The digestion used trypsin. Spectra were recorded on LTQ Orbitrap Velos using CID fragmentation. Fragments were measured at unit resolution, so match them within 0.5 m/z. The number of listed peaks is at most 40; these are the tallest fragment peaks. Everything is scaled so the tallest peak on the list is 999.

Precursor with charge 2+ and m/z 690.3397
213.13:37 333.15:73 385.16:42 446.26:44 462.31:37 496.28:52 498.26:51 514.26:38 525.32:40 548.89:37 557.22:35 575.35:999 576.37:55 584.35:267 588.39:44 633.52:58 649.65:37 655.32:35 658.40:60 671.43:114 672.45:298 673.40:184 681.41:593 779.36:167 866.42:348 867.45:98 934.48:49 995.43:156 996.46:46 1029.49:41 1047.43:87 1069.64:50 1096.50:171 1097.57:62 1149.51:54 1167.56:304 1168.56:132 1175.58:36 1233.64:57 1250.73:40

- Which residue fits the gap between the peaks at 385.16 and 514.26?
  They sit 129.10 apart, and that matches glutamate (E) (residue mass 129.04).

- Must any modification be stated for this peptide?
  Yes. To be listed: oxidation on M8.

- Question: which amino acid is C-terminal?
  Lysine (K)

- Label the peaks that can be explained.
  213.13 = b_2, 333.15 = y_3, 385.16 = b_4, 446.26 = y_4, 496.28 = b_5-H2O, 498.26 = y_9++, 514.26 = b_5, 548.89 = y_10++, 575.35 = y_5, 576.37 = y_5 isotope, 584.35 = y_11++ or b_6-NH3, 658.40 = b_7, 681.41 = precursor-H2O++, 779.36 = y_7, 866.42 = y_8, 867.45 = y_8 isotope, 934.48 = b_9, 995.43 = y_9, 996.46 = y_9 isotope, 1029.49 = b_10-H2O, 1047.43 = b_10, 1096.50 = y_10, 1097.57 = y_10 isotope, 1149.51 = y_11-H2O, 1167.56 = y_11, 1168.56 = y_11 isotope, 1233.64 = b_12

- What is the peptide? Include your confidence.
  LVATESGM[Oxidation]ELGEK
Certainty: 0.99

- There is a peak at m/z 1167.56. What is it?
  The ion y_11 gives the peak at m/z 1167.56; it corresponds to the last 11 residues (ATESGMELGEK), charge 1+.